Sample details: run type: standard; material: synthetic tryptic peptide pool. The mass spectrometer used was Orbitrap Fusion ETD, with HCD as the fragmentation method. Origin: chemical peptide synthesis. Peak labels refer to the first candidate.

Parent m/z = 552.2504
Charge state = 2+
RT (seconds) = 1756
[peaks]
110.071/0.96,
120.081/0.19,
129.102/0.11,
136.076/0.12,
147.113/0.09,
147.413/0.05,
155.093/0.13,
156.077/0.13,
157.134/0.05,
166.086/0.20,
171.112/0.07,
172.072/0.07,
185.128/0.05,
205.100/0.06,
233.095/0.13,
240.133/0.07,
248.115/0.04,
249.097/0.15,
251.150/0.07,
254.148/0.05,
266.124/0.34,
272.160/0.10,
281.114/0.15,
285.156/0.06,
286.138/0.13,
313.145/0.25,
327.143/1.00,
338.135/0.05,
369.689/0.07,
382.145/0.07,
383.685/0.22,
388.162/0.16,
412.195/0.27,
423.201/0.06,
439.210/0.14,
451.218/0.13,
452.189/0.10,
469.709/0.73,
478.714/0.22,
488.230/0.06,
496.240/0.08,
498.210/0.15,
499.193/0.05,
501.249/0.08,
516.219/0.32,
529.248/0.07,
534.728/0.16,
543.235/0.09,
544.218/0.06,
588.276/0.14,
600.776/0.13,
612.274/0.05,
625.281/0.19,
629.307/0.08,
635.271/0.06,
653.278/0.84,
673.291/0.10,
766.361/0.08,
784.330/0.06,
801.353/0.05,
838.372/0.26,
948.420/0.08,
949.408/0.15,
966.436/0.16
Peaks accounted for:
166.086	y1 +F
281.114	y2 +D
338.135	y3 +G
451.218	y4 +I
588.276	y5 +H
838.372	y7 +SY
966.436	y8 +Q
266.124	b2 +HQ
516.219	b4 +SY
653.278	b5 +H
327.143	b5²⁺
766.361	b6 +I
383.685	b6²⁺
412.195	b7²⁺ +G
469.709	b8²⁺ +D
948.420	y8-H2O
949.408	y8-NH3
248.115	b2-H2O
249.097	b2-NH3
498.210	b4-H2O
499.193	b4-NH3
635.271	b5-H2O
488.230	a4
625.281	a5
171.112	internal IG
251.150	internal HI
286.138	internal IGD
388.162	internal SYH
423.201	internal HIGD
501.249	internal SYHI
110.071	imm. H
120.081	imm. F
136.076	imm. Y
Peptide: HQSYHIGDF
Match confidence: firm, 99%
Elemental formula: C50H66N14O15
Monoisotopic mass: 1102.4832 Da
Mass error: +2.8 ppm
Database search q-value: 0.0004
Neutral mass: 1102.486 Da
Order taken from the database: S3-Y4